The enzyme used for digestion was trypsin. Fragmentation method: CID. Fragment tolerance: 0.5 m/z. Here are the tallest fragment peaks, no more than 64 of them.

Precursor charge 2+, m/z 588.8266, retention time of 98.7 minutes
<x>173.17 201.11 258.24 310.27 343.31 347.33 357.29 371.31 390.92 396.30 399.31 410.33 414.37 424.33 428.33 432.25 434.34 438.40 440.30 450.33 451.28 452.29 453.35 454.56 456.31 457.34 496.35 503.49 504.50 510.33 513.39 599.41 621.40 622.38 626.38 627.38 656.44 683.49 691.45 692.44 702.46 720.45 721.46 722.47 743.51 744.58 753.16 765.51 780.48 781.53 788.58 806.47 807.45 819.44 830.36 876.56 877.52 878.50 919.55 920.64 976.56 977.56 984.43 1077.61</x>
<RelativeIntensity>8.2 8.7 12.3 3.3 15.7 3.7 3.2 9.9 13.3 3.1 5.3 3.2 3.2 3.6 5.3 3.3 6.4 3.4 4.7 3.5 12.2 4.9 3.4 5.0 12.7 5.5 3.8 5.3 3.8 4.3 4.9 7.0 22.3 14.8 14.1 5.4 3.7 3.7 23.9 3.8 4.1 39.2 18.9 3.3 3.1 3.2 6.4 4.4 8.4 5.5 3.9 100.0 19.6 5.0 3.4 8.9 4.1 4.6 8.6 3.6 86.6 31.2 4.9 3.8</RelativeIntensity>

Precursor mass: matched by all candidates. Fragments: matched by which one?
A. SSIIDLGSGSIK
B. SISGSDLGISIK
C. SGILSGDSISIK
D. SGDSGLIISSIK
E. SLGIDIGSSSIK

Option: E; peptide: SLGIDIGSSSIK.

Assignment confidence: 99%
Ions assigned: 173.17 a2 | 201.11 b2 | 258.24 b3 | 343.31 a4 | 347.33 y3 | 371.31 b4 | 434.34 y4 | 451.28 y9-H2O++ | 599.41 b6 | 656.44 b7 | 691.45 y7 | 692.44 y7 iso1 | 743.51 b8 | 806.47 y8 | 807.45 y8 iso1 | 830.36 b9 | 919.55 y9 | 920.64 y9 iso1 | 976.56 y10 | 977.56 y10 iso1